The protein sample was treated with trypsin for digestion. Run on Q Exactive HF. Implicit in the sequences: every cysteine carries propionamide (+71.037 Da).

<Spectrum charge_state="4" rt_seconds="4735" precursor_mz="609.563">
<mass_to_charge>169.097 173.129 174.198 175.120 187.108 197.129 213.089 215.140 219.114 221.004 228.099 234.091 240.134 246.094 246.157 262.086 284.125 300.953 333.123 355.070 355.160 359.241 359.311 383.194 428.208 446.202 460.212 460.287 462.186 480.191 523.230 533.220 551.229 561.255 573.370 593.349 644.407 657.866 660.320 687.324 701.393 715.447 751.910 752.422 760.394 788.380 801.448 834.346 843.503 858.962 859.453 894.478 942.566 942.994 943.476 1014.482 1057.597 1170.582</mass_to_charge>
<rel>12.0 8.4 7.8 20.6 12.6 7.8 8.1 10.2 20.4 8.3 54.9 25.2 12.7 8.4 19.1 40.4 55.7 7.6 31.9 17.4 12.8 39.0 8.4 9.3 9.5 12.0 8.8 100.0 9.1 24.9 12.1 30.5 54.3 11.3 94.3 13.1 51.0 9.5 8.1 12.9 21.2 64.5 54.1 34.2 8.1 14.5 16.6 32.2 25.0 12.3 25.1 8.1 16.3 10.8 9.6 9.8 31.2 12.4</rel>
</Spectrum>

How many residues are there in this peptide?
Peptide length = 23 residues.

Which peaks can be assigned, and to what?
y1 +R at 175.120, y2 +A at 246.157, y3 +L at 359.241, y4 +T at 460.287, y5 +L at 573.370, y6 +A at 644.407, y7 +A at 715.447, y8 +Q at 843.503, y9 +V at 942.566, y10 +D at 1057.597, y11++ +K at 593.349, y12++ +E at 657.866, y13++ +S at 701.393, y14++ +T at 751.910, y15++ +V at 801.448, y16++ +D at 858.962, y17++ +A at 894.478, y18++ +P at 942.994, b2 +SC at 262.086, b3 +A at 333.123, b4 +F at 480.191, b5 +A at 551.229, b8 +PAD at 834.346, b4-H2O at 462.186, b5-H2O at 533.220, a2 at 234.091, a5 at 523.230, int AP at 169.097, int LT-H2O at 197.129, int LT at 215.140, int AF at 219.114, int APA at 240.134, int PAD at 284.125, int APAD at 355.160, int PADV at 383.194

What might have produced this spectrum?
SCAFAPADVTSEKDVQAALTLAR 99%

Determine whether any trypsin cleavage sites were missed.
Cleavage did not occur after K13; the total is 1.

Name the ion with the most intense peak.
Identity of m/z 460.287: y4 - the last 4 residues (TLAR), charge 1+.

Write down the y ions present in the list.
y1, y2, y3, y4, y5, y6, y7, y8, y9, y10, y11, y12, y13, y14, y15, y16, y17 and y18.

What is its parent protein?
3-hydroxyacyl-CoA dehydrogenase type-2 (HSD17B10, O02691), residues 57 to 79.